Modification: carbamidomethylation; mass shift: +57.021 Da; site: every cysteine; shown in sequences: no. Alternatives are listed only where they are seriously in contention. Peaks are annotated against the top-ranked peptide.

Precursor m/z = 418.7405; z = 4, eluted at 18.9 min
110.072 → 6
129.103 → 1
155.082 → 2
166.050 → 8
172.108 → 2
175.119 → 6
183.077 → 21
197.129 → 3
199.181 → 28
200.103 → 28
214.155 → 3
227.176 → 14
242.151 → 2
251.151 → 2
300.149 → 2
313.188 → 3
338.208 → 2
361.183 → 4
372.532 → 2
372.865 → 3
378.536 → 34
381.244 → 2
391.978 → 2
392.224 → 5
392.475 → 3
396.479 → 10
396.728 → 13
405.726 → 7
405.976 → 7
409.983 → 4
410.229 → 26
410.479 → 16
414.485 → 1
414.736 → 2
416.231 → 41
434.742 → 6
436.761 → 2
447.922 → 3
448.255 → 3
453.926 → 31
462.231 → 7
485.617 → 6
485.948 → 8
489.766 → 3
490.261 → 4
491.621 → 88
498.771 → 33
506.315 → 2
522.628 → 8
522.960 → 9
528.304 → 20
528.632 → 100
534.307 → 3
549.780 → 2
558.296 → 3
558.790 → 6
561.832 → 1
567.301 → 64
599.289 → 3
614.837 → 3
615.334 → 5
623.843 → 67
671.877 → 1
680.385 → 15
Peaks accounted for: 175.119 (y1 +R); 361.183 (y3 +GE); 462.231 (y4 +T); 599.289 (y5 +H); 300.149 (y5(2+)); 434.742 (y7(2+) +RI); 498.771 (y8(2+) +Q); 567.301 (y9(2+) +H); 378.536 (y9(3+)); 623.843 (y10(2+) +I); 416.231 (y10(3+)); 680.385 (y11(2+) +I); 453.926 (y11(3+)); 491.621 (y12(3+) +L); 534.307 (y13(3+) +Q); 200.103 (b2 +AQ); 313.188 (b3 +L); 489.766 (y8-H2O(2+)); 490.261 (y8-NH3(2+)); 558.296 (y9-H2O(2+)); 558.790 (y9-NH3(2+)); 614.837 (y10-H2O(2+)); 615.334 (y10-NH3(2+)); 671.877 (y11-NH3(2+)); 183.077 (b2-NH3); 172.108 (a2); 414.485 (parent-NH3(4+)); 199.181 (int. LI-CO); 214.155 (int. QL-CO); 227.176 (int. LI); 242.151 (int. QL); 251.151 (int. IH); 110.072 (imm(H)); 414.736 (parent-NH3(4+) M+1)
Interpretation: AQLIIHQRIHTGER
Certainty: 99%
Modified residues: none
Molecular formula: C72H122N26O20
Error: +0.0 ppm
Intensity explained: 66%
Backbone bonds with an ion: 11 of 13
Neutral mass: 1670.933 Da

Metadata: The sample: run type: standard. For these spectra the fragmentation method was HCD. No biological sample was used; the peptides were synthesised.